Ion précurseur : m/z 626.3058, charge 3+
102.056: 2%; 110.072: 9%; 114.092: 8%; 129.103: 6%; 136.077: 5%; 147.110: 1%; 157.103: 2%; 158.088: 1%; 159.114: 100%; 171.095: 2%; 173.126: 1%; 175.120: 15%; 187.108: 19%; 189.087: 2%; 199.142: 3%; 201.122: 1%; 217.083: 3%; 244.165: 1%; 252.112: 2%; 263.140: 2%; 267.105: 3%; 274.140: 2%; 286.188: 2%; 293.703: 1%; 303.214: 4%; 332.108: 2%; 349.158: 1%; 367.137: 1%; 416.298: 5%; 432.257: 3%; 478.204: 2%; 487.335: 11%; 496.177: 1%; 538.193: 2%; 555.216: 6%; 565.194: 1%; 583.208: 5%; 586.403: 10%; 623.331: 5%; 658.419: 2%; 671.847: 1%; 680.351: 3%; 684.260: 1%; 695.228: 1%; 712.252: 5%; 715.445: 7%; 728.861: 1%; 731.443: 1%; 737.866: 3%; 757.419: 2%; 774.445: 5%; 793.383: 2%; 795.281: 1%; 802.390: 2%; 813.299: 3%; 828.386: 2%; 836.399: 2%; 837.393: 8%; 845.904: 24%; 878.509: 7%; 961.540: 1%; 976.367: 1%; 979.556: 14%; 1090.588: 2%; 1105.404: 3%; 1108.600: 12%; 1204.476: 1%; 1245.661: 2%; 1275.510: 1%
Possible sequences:
- SVSEDNHETYEVALKR, 99%
Error: -0.4 ppm
Share of listed intensity explained: 77%
Bonds covered: 14 of 15
Stretches of unproven order: S1-V2
Assigned peaks: 102.056 -> imm. E | 110.072 -> imm. H | 136.077 -> imm. Y | 159.114 -> a2 | 175.120 -> y1 | 187.108 -> b2 | 189.087 -> internal SE-28 | 217.083 -> internal SE | 274.140 -> b3 | 286.188 -> y2-17 | 293.703 -> y5^2 | 303.214 -> y2 | 332.108 -> internal SED | 367.137 -> internal DNH | 416.298 -> y3 | 487.335 -> y4 | 496.177 -> internal EDNH | 586.403 -> y5 | 623.331 -> y10^2 | 671.847 -> y11-17^2 | 680.351 -> y11^2 | 715.445 -> y6 | 728.861 -> y12-18^2 | 737.866 -> y12^2 | 793.383 -> y13-18^2 | 802.390 -> y13^2 | 837.393 -> y14-17^2 | 845.904 -> y14^2 | 878.509 -> y7 | 961.540 -> y8-18 | 979.556 -> y8 | 1090.588 -> y9-18 | 1108.600 -> y9 | 1245.661 -> y10

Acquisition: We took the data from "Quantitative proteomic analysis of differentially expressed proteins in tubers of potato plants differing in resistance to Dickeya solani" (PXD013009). The sample derives from Solanum tuberosum. The study compares tuber proteomes of potato cultivars and diploid Solanum hybrid clones that are highly resistant or susceptible to the soft-rot bacterium Dickeya solani. Tubers were wounded and inoculated with bacteria, mock-inoculated with water, or left intact, and sampled 8 hours later for label-free proteomics. Conditions of this sample: material: tuber tissue. Protease used: trypsin. Source instrument: Q Exactive.